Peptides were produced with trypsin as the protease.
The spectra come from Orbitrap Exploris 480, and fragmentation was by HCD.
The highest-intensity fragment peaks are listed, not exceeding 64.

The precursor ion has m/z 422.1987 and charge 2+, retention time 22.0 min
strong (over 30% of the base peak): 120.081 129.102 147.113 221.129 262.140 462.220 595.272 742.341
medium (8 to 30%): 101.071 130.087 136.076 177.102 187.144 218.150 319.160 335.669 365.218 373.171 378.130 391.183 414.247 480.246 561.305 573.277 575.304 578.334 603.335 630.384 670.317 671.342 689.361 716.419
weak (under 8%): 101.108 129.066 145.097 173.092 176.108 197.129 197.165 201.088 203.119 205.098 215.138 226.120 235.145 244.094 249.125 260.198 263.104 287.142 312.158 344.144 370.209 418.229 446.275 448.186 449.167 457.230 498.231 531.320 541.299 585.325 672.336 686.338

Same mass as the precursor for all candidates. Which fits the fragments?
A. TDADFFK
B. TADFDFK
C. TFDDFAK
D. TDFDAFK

Candidate C. The b and y ions that match come to 2 for A, 3 for B, 7 for C and 4 for D.

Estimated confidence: very high, 99%
Interpreted peaks: 147.113 (y_1) | 218.150 (y_2) | 365.218 (y_3) | 480.246 (y_4) | 595.272 (y_5) | 742.341 (y_6) | 249.125 (b_2) | 129.102 (y_1-H2O) | 130.087 (y_1-NH3) | 221.129 (a_2) | 378.130 (int FDD) | 449.167 (int DDFA) | 101.108 (immonium K) | 120.081 (immonium F)
Apparently also in the isolation window: KIGFDQIAEDK (3+), giving 262.140 (y_2) | 391.183 (y_3) | 446.275 (b_4) | 462.220 (y_4) | 561.305 (b_5) | 575.304 (y_5) | 689.361 (b_6)